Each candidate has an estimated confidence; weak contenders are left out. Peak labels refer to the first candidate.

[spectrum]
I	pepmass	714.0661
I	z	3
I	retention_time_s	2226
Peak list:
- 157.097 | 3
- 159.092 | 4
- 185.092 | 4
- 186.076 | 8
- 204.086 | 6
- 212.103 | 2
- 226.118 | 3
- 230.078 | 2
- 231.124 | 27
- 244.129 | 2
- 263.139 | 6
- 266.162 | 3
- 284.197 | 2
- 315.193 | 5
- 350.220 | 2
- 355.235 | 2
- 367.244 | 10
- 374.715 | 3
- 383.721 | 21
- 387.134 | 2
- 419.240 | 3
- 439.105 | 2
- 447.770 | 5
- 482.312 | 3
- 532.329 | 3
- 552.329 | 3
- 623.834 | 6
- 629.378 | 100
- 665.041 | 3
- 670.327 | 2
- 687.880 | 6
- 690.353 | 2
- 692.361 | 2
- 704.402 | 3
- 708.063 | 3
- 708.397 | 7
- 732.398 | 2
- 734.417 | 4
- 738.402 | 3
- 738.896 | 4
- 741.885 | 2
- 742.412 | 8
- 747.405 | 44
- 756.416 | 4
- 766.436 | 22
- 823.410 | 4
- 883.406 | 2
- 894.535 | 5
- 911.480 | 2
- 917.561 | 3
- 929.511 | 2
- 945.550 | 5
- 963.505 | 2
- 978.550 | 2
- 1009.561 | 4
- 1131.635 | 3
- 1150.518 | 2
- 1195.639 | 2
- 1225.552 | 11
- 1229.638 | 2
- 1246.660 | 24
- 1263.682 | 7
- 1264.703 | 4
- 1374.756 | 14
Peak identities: y2 +PF at 263.139, y3 +R at 419.240, y4 +I at 532.329, y5 +P at 629.378, y5++ at 315.193, y6 +H at 766.436, y6++ at 383.721, y7 +K at 894.535, y7++ at 447.770, y8 +D at 1009.561, y9 +W at 1195.639, y15++ at 978.550, b2 +SP at 185.092, b8 at 945.550, b9 +W at 1131.635, b10 +D at 1246.660, b10++ at 623.834, b11 +K at 1374.756, b11++ at 687.880, b12++ +H at 756.416, b10-NH3 at 1229.638, b12-H2O++ at 747.405, a2 at 157.097, a8 at 917.561, precursor-H2O+++ at 708.063, precursor-NH3+++ at 708.397, internal DK at 244.129, internal KH at 266.162, internal PIR at 367.244, imm W at 159.092
Possible peptides:
* SPVKRTYLWDKHPIRPF | very high, 99%
Chemical formula: C102H154N28O23
Precursor error: +1.1 ppm
Bond coverage: 9 of 16
Protein's organism: Hermetia illucens
Observed mass: 2139.176 Da
Residues the ladder does not order: S1-P2, V3-L8, P16-F17

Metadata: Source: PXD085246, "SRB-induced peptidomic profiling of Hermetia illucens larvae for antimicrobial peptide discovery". Sample source (organism): Hermetia illucens. Recorded for this sample: material: whole larvae; time: fifth-instar larvae, 24 h after challenge; treatment: untreated control; extract: 8 M urea lysate, ultrafiltration filtrate (peptides). The analysis was done without digesting the sample with a protease. Setup: Q Exactive HF-X, HCD.